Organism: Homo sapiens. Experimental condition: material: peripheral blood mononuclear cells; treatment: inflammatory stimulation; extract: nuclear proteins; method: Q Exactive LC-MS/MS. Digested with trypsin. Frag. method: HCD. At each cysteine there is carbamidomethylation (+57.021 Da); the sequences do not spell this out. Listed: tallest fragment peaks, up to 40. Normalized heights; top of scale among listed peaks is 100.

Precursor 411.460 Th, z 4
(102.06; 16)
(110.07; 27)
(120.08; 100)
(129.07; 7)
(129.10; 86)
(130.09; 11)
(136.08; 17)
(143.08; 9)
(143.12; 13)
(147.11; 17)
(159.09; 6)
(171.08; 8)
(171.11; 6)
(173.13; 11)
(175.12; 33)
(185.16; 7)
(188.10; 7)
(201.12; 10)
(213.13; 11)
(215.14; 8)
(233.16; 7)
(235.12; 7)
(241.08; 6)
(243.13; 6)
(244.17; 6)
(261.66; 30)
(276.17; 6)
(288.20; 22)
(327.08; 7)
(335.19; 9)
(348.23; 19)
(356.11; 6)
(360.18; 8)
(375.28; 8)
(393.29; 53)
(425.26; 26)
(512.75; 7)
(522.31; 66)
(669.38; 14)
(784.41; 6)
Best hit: NTGSKIEEDFPHIR
Confidence: 90%
Alternatives: nothing close
Monoisotopic mass: 1641.8111 Da | Bonds covered: 6 of 13 | Protein's organism: Homo sapiens | Observed mass: 1641.811 Da | Stretches of unproven order: N1-E8
Identified fragments: 102.06 [E immonium], 110.07 [H immonium], 120.08 [F immonium], 175.12 [y1], 188.10 [a2], 213.13 [y3^2], 215.14 [IE-28 internal], 235.12 [PH internal], 243.13 [IE internal], 261.66 [y4^2], 288.20 [y2], 335.19 [y5^2], 425.26 [y3], 512.75 [y8-18^2], 522.31 [y4], 669.38 [y5], 784.41 [y6]